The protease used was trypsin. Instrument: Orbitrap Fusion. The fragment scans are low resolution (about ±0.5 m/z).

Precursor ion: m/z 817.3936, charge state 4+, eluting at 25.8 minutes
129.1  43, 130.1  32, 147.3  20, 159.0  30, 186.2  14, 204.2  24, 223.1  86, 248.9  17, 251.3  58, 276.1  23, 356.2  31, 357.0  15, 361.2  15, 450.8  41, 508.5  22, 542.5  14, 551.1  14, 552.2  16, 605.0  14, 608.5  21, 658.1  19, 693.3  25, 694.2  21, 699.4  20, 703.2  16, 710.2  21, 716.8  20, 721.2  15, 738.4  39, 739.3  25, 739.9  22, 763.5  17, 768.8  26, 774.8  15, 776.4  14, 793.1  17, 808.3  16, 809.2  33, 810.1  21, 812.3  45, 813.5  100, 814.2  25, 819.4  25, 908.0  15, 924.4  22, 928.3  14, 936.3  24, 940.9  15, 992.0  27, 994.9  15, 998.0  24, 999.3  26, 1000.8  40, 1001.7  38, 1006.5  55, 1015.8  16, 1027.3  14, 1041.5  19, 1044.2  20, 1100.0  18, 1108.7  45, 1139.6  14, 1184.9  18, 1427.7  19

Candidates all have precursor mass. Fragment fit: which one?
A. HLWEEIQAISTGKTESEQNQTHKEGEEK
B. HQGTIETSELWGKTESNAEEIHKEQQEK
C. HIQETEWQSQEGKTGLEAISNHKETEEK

C
Per candidate, the matched b and y ions number 9 for A, 5 for B and 20 for C.

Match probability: 0.99
Identified fragments:
129.1 y1-H2O
147.3 y1
159.0 imm. W
223.1 a2
251.3 b2
276.1 y2
361.2 b3-H2O
450.8 y7++
710.2 y19+++ or a6
738.4 b6
763.5 y6
793.1 y14++
924.4 b7
936.3 y17++
998.0 b26+++
1000.8 y18++
1006.5 y26+++
1027.3 b18++
1044.2 y27+++
1139.6 b9